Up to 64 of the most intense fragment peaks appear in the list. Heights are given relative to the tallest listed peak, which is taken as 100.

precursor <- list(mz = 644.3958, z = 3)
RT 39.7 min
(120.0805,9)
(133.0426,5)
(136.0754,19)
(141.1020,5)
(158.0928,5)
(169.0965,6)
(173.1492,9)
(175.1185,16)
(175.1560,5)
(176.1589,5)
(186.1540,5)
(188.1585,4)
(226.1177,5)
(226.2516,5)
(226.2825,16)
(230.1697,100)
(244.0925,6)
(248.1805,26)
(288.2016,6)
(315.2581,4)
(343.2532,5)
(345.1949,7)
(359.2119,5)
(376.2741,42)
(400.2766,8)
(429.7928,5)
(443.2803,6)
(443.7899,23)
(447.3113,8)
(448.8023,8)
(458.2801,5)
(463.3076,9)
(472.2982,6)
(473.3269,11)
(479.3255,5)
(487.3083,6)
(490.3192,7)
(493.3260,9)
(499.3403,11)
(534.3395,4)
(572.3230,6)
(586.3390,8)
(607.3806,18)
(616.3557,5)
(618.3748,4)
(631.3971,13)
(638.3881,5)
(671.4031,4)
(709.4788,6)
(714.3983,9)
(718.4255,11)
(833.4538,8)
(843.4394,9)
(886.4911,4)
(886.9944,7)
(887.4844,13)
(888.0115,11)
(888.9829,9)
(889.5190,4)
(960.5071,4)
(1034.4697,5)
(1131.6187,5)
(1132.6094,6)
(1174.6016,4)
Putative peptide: (+229.16)-GK(+229.16)IEVLDSPASK(+229.16)
Match confidence: 99%
Molecular formula: C78[13C]12H154N17[15N]3O25
Monoisotopic mass: 1930.1708 Da
Matched intensity: 39%
Cleavages seen: 8 of 11
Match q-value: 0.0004
Protein match: NOP protein chaperone 1 (NOPCHAP1, Q8N5I9)
Protein positions: 171-182
Observed mass: 1930.166 Da
Residues the ladder does not order: G1-E4
Fragment annotation: 230.1697 whole tag, 376.2741 y1, 443.7899 b4(2+), 463.3076 y2, 493.3260 b5(2+), 534.3395 y3, 607.3806 b7(2+), 631.3971 y4, 638.3881 parent-H2O(3+), 718.4255 y5, 833.4538 y6

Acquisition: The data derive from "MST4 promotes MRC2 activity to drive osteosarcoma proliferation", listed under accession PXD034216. Sample organism: Homo sapiens. Recorded for this sample: strain: SaOS-2; material: osteosarcoma cells; tmt mix: MST4 overexpression and empty vector control, three replicates each. Digested with trypsin. The peptide ions were fragmented by HCD; the mass spectrometer was Orbitrap Fusion.